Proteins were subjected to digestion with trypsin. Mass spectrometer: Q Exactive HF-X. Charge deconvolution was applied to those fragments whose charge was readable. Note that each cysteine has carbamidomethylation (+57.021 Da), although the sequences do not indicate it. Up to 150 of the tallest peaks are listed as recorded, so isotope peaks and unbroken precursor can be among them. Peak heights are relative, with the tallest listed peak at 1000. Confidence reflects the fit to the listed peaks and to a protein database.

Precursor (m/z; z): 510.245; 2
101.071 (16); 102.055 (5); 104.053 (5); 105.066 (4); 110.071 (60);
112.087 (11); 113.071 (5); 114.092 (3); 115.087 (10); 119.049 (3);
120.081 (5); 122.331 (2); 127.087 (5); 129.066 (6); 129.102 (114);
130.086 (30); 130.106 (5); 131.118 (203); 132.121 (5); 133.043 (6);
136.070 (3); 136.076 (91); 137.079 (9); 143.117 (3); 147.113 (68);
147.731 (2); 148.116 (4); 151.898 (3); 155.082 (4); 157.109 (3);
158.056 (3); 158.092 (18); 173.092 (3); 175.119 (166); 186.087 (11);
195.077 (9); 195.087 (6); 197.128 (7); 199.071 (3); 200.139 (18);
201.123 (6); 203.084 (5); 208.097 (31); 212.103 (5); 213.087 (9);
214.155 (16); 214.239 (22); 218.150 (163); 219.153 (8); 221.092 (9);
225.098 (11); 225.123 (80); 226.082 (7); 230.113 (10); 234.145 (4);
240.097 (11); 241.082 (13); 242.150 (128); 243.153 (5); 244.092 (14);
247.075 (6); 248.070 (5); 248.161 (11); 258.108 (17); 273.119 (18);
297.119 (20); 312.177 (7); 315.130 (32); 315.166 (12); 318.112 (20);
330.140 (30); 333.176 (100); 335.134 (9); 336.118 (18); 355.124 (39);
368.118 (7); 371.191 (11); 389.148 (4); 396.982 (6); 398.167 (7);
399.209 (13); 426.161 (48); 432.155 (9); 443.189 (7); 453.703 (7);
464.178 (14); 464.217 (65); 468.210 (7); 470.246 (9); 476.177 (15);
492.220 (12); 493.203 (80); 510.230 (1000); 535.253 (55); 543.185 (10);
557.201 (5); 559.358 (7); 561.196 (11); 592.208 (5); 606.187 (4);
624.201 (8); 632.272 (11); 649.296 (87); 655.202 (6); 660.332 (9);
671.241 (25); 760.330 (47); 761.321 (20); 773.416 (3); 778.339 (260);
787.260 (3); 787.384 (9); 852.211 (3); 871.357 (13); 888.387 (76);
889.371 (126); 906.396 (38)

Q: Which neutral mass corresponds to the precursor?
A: Neutral mass: 1018.475 Da; formula: (m/z − 1.00728) × 2.

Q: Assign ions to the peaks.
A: 147.11 y1, 218.15 y2, 333.18 y3, 464.22 y4, 535.25 y5, 649.30 y6, 778.34 y7, 906.40 y8, 453.70 y8^2+, 242.15 b2, 371.19 b3, 129.10 y1-H2O, 130.09 y1-NH3, 200.14 y2-H2O, 201.12 y2-NH3, 315.17 y3-H2O, 632.27 y6-NH3, 760.33 y7-H2O, 888.39 y8-H2O, 889.37 y8-NH3, 225.12 b2-NH3, 468.21 b4-NH3, 214.16 a2, 158.09 NA-CO internal, 186.09 NA internal, 203.08 AM internal, 226.08 EN-H2O internal, 230.11 QE-CO internal, 240.10 QE-H2O internal, 244.09 EN internal, 247.08 MD internal, 258.11 QE internal, 297.12 ENA-H2O internal, 315.13 ENA internal, 318.11 AMD internal, 389.15 AMDA internal, 432.16 NAMD internal, 443.19 QENA internal, 101.07 Imm-Q, 102.06 Imm-E, 104.05 Imm-M, 130.11 y1-H2O M+1, 148.12 y1 M+1, 219.15 y2 M+1, 243.15 b2 M+1

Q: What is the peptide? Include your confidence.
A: LQENAMDAK [near certain, 99%]

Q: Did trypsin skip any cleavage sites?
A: Zero.

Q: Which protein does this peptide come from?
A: Apolipoprotein A-IV (apoa4.S, Q6P7H6), residues 278 to 286 (not unique: other genes encoding it, 1).

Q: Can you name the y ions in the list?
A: y1, y2, y3, y4, y5, y6, y7 and y8.

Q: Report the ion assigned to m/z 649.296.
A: m/z 649.296 is labelled y6, which refers to the last 6 residues (NAMDAK), charge 1+.